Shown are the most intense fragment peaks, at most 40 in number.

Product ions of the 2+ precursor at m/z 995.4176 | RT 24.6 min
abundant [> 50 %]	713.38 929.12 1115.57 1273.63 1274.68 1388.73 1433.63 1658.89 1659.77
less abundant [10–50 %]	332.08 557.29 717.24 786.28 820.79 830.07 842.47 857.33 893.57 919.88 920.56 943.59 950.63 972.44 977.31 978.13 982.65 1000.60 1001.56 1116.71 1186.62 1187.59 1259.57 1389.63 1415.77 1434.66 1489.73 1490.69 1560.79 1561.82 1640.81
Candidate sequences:
* AN(deam)GADATDSADGTERPQPTD (good, 90%)
Mods: deamidation on N2
Calculated mass: 1988.8195 Da
Precursor error: +0.6 ppm
Backbone bonds with an ion: 13 of 19
Residues the ladder does not order: A1-D5, P16-Q17, P18-T19
What each peak is: y3 332.08, y5 557.29, y6 713.38, b8 717.24, b9-H2O 786.28, y7 842.47, b10-H2O 857.33, y18-H2O^2 893.57, b19^2 929.12, y8 943.59, b11-H2O 972.44, y9 1000.60, y10 1115.57, y10 M+1 1116.71, y11 1186.62, y11 M+1 1187.59, b14-H2O 1259.57, y12 1273.63, y12 M+1 1274.68, y13 1388.73, y13 M+1 1389.63, b15-H2O 1415.77, b15 1433.63, b15 M+1 1434.66, y14 1489.73, y14 M+1 1490.69, y15 1560.79, y15 M+1 1561.82, b17-H2O 1640.81, b17 1658.89, b17 M+1 1659.77

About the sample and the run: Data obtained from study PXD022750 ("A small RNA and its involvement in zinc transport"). The sample was sourced from Haloferax volcanii. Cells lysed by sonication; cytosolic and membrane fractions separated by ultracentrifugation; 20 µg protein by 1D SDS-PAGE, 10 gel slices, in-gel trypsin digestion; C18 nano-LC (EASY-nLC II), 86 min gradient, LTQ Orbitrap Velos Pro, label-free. Recorded for this sample: strain: H66; genotype: wild type; material: cells; extract: cytosolic fraction; medium: Hv-Ca medium with uracil; time: exponential phase (OD650 0.6-0.74). The proteins underwent trypsin digestion. Fragmentation: CID; instrument: LTQ Orbitrap Velos. Fragment m/z values are accurate only to about 0.5.